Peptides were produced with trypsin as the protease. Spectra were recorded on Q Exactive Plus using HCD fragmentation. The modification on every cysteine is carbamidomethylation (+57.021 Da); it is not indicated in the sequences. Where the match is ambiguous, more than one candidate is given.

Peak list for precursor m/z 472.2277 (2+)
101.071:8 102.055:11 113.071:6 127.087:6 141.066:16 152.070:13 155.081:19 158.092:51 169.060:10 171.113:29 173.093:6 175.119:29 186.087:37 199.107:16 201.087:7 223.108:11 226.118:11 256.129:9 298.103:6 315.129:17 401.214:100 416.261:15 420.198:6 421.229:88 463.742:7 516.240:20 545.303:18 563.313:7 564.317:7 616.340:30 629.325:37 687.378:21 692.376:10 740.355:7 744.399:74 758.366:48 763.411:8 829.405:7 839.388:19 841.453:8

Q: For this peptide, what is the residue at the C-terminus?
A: Arginine, i.e. R.

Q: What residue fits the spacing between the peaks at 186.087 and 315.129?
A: The gap is 129.042, which matches glutamate (E), residue mass 129.043.

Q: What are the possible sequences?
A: NAELDPER (almost certain)

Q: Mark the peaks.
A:
401.214,y3
158.092,a2
758.366,y6
186.087,b2
629.325,y5
175.119,y1
516.240,y4
315.129,b3
102.055,imm. E
169.060,b2-17
740.355,y6-18
829.405,y7
201.087,int(AE)
298.103,b3-17
173.093,int(AE-28)
Further peaks fit a co-eluting peptide: TPGAAEAAVR/2 at m/z 471.75, with b2 199.107, b3 256.129, y4 416.261, y5 545.303, y6 616.340, y7 687.378, y8 744.399, y9 841.453